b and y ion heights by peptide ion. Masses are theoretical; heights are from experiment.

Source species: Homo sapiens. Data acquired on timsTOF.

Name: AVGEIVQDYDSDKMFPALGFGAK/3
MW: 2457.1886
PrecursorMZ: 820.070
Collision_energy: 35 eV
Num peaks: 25
275.17 253 y3+
357.18 375 b4+
454.26 413 y9++
470.26 236 b5+
479.26 253 y5+
569.33 375 b6+
592.35 177 y6+
684.85 476 y13++
697.39 266 b7+
742.37 164 y14++
760.44 333 y8+
776.35 232 b14++
812.41 236 b8+
823.90 177 y15++
881.41 468 y16++
907.50 236 y9+
945.44 362 y17++
990.47 185 b18++
994.97 346 y18++
1038.54 202 y10+
1051.52 282 y19++
1090.51 126 b10+
1116.04 510 y20++
1144.55 999 y21++
1177.54 143 b11+

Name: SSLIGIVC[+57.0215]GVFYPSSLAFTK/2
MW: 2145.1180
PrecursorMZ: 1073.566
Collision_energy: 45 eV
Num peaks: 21
288.16 870 b3+
395.23 709 y3+
401.24 512 b4+
458.26 999 b5+
466.27 462 y4+
571.34 524 b6+
579.35 493 y5+
670.41 530 b7+
753.41 364 y7+
830.44 629 b8+
850.47 271 y8+
887.47 401 b9+
986.53 512 b10+
1013.53 549 y9+
1133.60 247 b11+
1160.60 647 y10+
1259.67 228 y11+
1296.67 345 b12+
1316.69 586 y12+
1476.72 370 y13+
1575.79 438 y14+

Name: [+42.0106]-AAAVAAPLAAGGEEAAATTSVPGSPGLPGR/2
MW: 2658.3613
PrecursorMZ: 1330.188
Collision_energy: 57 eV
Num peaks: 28
232.14 229 y2+
256.13 152 b3+
329.19 265 y3+
355.20 288 b4+
426.23 999 b5+
442.28 192 y4+
497.27 390 b6+
499.30 271 y5+
596.35 237 y6+
683.38 209 y7+
707.41 138 b8+
740.40 181 y8+
778.45 277 b9+
837.46 299 y9+
849.48 76 b10+
906.50 330 b11+
936.53 138 y10+
963.53 119 b12+
1023.56 116 y11+
1092.57 254 b13+
1124.61 192 y12+
1221.61 198 b14+
1225.65 175 y13+
1292.65 147 b15+
1296.69 110 y14+
1363.69 116 b16+
1434.72 229 b17+
1438.76 93 y16+

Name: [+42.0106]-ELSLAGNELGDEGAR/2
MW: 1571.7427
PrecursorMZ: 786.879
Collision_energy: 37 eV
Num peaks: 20
285.14 672 b2+
303.18 655 y3+
372.18 846 b3+
432.22 420 y4+
485.26 546 b4+
547.25 158 y5+
556.30 748 b5+
604.27 644 y6+
613.32 268 b6+
717.35 289 y7+
727.36 355 b7+
846.40 437 y8+
856.40 191 b8+
960.44 191 y9+
969.49 502 b9+
1017.46 999 y10+
1088.50 611 y11+
1201.58 273 y12+
1270.58 158 b12+
1288.61 218 y13+

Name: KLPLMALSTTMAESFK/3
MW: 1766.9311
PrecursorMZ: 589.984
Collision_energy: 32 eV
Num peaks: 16
339.24 196 b3+
381.21 983 y3+
452.32 407 b4+
457.72 687 y8++
510.26 444 y4+
581.29 491 y5+
583.36 243 b5+
594.33 248 b11++
654.40 999 b6+
712.33 317 y6+
767.48 581 b7+
813.38 328 y7+
854.52 264 b8+
914.43 375 y8+
1001.46 243 y9+
1056.61 254 b10+

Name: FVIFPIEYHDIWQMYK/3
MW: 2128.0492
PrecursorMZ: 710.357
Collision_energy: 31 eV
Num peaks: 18
247.14 380 b2+
360.23 478 b3+
441.22 538 y3+
507.30 521 b4+
642.30 467 y9++
706.82 467 y10++
717.43 516 b6+
755.35 429 y5+
811.89 538 y12++
868.44 402 y6+
885.42 999 y13++
910.45 358 b14++
941.96 711 y14++
983.47 521 y7+
991.50 364 y15++
991.98 233 b15++
1120.52 364 y8+
1283.59 614 y9+

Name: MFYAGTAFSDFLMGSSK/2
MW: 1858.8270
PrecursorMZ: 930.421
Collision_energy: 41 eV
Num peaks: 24
279.12 669 b2+
321.18 442 y3+
378.20 700 y4+
442.18 573 b3+
509.24 382 y5+
513.22 191 b4+
570.24 680 b5+
622.32 263 y6+
671.29 92 b6+
742.32 442 b7+
769.39 290 y7+
884.42 482 y8+
889.39 147 b8+
971.45 999 y9+
976.42 275 b9+
1091.45 231 b10+
1118.52 852 y10+
1189.56 398 y11+
1290.60 247 y12+
1347.62 247 y13+
1351.60 155 b12+
1418.66 199 y14+
1482.64 143 b13+
1581.73 139 y15+

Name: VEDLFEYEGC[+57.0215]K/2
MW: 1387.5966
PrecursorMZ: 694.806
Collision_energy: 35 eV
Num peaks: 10
344.15 920 b3+
364.16 607 y3+
457.23 793 b4+
493.21 744 y4+
604.30 999 b5+
656.27 313 y5+
785.31 715 y6+
932.38 460 y7+
1045.47 264 y8+
1160.49 343 y9+

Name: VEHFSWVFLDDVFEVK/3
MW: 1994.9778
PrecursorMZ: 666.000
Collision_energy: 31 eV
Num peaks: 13
257.13 196 b4++
366.18 784 b3+
443.22 784 b7++
522.29 579 y4+
556.29 961 y9++
621.36 859 y5+
736.39 598 y6+
786.36 999 b6+
851.41 700 y7+
885.43 924 b7+
964.50 952 y8+
1032.49 625 b8+
1111.57 420 y9+